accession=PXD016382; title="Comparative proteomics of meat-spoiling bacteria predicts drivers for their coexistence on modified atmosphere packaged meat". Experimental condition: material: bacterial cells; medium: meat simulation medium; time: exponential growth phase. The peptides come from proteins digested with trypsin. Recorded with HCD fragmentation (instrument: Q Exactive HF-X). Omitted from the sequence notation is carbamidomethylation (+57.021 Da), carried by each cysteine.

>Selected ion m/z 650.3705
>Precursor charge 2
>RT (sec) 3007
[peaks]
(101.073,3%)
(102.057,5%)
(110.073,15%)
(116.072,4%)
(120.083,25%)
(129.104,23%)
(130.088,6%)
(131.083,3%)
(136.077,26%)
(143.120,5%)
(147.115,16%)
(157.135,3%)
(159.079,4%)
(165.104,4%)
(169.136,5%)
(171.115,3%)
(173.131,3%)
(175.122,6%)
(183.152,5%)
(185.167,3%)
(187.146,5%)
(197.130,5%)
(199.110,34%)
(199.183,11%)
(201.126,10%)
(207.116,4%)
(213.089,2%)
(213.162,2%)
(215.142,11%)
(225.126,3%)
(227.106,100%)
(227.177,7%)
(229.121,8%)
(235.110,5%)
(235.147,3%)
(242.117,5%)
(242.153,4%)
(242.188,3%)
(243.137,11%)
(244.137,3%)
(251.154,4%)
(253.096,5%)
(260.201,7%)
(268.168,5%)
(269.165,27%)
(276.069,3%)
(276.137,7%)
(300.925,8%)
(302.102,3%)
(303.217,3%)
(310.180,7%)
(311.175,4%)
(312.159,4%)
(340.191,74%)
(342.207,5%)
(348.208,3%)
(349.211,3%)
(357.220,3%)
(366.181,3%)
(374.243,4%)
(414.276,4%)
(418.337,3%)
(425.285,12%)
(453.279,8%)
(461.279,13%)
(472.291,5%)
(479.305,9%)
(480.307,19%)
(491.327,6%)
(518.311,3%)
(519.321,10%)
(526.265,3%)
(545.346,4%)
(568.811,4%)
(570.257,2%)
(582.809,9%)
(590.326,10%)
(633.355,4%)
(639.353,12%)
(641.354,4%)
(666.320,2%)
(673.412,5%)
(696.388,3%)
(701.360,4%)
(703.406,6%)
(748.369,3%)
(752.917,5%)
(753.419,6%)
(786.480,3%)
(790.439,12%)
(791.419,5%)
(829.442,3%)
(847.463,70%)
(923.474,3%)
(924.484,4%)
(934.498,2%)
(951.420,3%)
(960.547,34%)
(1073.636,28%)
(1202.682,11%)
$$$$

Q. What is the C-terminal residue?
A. K, that is, lysine.

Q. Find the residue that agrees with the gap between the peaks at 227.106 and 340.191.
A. The step is 113.085; leucine or isoleucine (L/I) has residue mass 113.084 and matches it.

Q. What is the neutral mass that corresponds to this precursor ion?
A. 1298.726 Da, found by subtracting 1.00728 from the m/z and multiplying the difference by 2.

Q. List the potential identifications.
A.
1) PELIGSIESNIK, 99%

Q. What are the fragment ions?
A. 147.115 (y1+); 260.201 (y2+); 374.243 (y3+); 461.279 (y4+); 590.326 (y5+); 703.406 (y6+); 790.439 (y7+); 847.463 (y8+); 960.547 (y9+); 1073.636 (y10+); 1202.682 (y11+); 227.106 (b2+); 340.191 (b3+); 453.279 (b4+); 129.104 (y1-H2O+); 130.088 (y1-NH3+); 242.188 (y2-H2O+); 357.220 (y3-NH3+); 829.442 (y8-H2O+); 199.110 (a2+); 143.120 (IG-CO internal); 171.115 (IG internal); 173.131 (SI-CO internal); 199.183 (LI-CO internal); 201.126 (SI internal); 215.142 (EL-CO internal); 225.126 (EL-H2O internal); 227.177 (LI internal); 243.137 (EL internal); 102.057 (imm(E))

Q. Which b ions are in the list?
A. b2, b3 and b4.

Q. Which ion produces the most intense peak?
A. The ion b2+ gives the peak at m/z 227.106; it corresponds to the first 2 residues (PE), charge 1+.

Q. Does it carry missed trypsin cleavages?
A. No missed sites.

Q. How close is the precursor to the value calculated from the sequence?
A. The calculated m/z equals 650.3614; accordingly, the error equals +14.0 ppm.